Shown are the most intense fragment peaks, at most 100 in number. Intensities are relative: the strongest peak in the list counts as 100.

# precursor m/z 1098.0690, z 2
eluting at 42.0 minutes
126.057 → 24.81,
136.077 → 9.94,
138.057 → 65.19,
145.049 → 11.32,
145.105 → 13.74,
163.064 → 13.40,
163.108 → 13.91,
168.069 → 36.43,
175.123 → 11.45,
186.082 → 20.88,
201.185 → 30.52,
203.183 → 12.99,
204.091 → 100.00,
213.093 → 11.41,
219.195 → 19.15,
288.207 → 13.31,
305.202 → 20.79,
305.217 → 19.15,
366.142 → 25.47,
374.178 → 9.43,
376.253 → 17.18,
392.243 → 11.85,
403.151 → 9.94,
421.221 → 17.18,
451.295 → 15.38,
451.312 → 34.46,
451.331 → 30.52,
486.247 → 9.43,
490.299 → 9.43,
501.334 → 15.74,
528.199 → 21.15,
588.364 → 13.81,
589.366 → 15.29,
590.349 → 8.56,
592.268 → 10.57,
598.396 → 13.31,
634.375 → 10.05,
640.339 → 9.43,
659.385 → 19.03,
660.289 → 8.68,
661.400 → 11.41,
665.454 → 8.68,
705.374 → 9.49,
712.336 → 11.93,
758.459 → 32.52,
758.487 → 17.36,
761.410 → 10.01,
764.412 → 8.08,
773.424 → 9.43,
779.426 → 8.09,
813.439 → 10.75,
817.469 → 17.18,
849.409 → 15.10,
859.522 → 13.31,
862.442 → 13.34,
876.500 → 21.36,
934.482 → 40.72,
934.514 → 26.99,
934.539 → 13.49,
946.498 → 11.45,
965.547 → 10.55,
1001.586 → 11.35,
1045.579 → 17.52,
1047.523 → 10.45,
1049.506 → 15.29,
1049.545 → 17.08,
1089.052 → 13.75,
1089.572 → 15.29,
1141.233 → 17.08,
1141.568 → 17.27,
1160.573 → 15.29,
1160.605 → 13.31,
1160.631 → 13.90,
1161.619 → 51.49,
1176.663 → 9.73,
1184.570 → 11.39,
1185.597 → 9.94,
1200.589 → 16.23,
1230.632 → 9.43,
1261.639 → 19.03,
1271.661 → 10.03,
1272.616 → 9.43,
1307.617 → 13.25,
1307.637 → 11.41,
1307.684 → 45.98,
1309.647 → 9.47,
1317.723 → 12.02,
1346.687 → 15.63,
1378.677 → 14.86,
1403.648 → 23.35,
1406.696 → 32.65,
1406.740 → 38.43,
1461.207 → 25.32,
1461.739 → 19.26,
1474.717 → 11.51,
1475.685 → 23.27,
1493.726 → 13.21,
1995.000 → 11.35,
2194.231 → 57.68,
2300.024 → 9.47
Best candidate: [+304.2054]-ANVLDESLN[+0.9840]GLSFQINR (confidence 75%)
Measured neutral mass: 2194.123 Da
Explained peaks: 934.514 = y8, 1475.685 = y13-H2O, 1261.639 = b9, 376.253 = b1, 817.469 = b5, 1049.545 = y9, 589.366 = b3, 1089.572 = p-NH3 2+, 1378.677 = y12, 1493.726 = y13, 946.498 = b6, 490.299 = b2, 764.412 = y6

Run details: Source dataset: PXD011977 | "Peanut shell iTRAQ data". The sample was prepared from Arachis hypogaea. Conditions of this sample: run type: fraction series; material: shell; extract: high-pH reversed-phase peptide fraction; itraq channels: mixed treatment conditions. The digest was prepared with trypsin. MS/MS acquired on TripleTOF 5600.